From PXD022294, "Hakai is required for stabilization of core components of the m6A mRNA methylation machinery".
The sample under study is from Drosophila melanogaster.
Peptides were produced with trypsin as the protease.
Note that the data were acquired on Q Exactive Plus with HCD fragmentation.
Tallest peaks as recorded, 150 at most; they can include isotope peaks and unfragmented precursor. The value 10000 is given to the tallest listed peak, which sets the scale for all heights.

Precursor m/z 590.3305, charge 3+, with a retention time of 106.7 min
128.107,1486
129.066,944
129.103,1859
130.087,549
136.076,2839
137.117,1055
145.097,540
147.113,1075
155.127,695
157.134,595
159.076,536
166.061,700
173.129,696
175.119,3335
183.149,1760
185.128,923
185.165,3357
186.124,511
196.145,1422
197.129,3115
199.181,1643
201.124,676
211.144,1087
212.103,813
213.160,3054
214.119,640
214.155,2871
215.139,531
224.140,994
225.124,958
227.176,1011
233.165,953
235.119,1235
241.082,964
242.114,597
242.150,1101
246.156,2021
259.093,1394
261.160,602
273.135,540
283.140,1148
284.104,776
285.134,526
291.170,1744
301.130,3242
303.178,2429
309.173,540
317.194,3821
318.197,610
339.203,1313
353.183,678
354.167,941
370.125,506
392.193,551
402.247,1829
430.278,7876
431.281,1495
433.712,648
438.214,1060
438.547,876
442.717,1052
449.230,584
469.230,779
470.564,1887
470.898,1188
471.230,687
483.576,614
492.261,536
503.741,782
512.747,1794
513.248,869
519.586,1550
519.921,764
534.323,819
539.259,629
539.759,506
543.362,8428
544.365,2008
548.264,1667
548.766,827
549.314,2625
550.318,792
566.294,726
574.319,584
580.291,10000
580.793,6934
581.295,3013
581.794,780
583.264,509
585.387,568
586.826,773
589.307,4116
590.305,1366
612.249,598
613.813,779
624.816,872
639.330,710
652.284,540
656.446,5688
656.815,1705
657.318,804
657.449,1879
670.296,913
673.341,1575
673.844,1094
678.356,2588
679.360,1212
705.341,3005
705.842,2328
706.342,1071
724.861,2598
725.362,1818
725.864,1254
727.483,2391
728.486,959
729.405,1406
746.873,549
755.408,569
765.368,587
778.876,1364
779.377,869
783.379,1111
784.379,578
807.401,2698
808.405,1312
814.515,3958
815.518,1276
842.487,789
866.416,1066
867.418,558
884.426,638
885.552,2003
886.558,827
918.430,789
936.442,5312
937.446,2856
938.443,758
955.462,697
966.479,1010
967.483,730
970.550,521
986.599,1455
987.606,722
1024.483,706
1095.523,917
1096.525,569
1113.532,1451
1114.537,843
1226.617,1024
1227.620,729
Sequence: YHPGQSLTASALLLAAR
Est. probability: 99%
Not ruled out: none found
Modifications: none; Protein's organism: Drosophila melanogaster; Neutral mass: 1767.970 Da; Order not fixed by the main ion series: Y1-H2, P3-Q5
Fragment annotation: 136.076 -> imm(Y) | 175.119 -> y1 | 246.156 -> y2 | 273.135 -> a2 | 283.140 -> int. PGQ | 301.130 -> b2 | 317.194 -> y3 | 318.197 -> y3 iso1 | 392.193 -> b7 2+ | 430.278 -> y4 | 431.281 -> y4 iso1 | 433.712 -> b8-H2O 2+ | 442.717 -> b8 2+ | 469.230 -> b9-H2O 2+ | 512.747 -> b10-H2O 2+ | 513.248 -> b10-H2O 2+ iso1 | 543.362 -> y5 | 544.365 -> y5 iso1 | 548.264 -> b11-H2O 2+ | 548.766 -> b11-H2O 2+ iso1 | 583.264 -> b5 | 613.813 -> b12 2+ | 652.284 -> b6-H2O | 656.446 -> y6 | 657.449 -> y6 iso1 | 670.296 -> b6 | 727.483 -> y7 | 728.486 -> y7 iso1 | 765.368 -> b7-H2O | 783.379 -> b7 | 784.379 -> b7 iso1 | 814.515 -> y8 | 815.518 -> y8 iso1 | 866.416 -> b8-H2O | 867.418 -> b8-H2O iso1 | 884.426 -> b8 | 885.552 -> y9 | 886.558 -> y9 iso1 | 955.462 -> b9 | 986.599 -> y10 | 987.606 -> y10 iso1 | 1024.483 -> b10-H2O | 1095.523 -> b11-H2O | 1096.525 -> b11-H2O iso1 | 1113.532 -> b11 | 1114.537 -> b11 iso1 | 1226.617 -> b12 | 1227.620 -> b12 iso1